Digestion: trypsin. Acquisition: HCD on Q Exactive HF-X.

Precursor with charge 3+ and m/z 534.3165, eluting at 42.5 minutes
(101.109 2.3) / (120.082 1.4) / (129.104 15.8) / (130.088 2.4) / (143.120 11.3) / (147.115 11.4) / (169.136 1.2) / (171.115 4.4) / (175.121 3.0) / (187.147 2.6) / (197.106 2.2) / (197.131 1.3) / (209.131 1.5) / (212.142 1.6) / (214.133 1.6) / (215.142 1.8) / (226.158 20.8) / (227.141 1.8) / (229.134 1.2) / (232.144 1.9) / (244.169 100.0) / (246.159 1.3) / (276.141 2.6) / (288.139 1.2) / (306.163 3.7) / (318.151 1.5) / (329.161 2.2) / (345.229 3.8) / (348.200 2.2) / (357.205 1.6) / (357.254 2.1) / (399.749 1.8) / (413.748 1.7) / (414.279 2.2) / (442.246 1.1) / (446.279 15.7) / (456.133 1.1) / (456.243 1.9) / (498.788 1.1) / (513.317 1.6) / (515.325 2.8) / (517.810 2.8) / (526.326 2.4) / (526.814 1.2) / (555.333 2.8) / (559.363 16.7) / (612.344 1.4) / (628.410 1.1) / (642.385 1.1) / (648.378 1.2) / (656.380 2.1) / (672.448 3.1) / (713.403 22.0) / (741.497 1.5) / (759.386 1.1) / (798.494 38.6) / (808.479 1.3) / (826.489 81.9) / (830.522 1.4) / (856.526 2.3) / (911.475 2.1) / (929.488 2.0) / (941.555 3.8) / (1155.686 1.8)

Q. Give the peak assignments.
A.
y1	175.121
y2	246.159
y3	345.229
y4	446.279
y5	559.363
y6	672.448
y8	830.522
y11	1155.686
b2	171.115
b3	318.151
b9	929.488
y2-NH3	229.134
y9-H2O	941.555
b9-H2O	911.475
b9-H2O++	456.243
a2	143.120
imm K	101.109

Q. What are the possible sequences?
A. {"AVM[+15.9949]KPVEGTILTVAR": "99%"}

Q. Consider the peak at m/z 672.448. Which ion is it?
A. That's y6 at m/z 672.448, in other words the last 6 residues (ILTVAR), charge 1+.

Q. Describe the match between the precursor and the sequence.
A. The theoretical m/z is 534.3079, which gives an error of +16.1 ppm.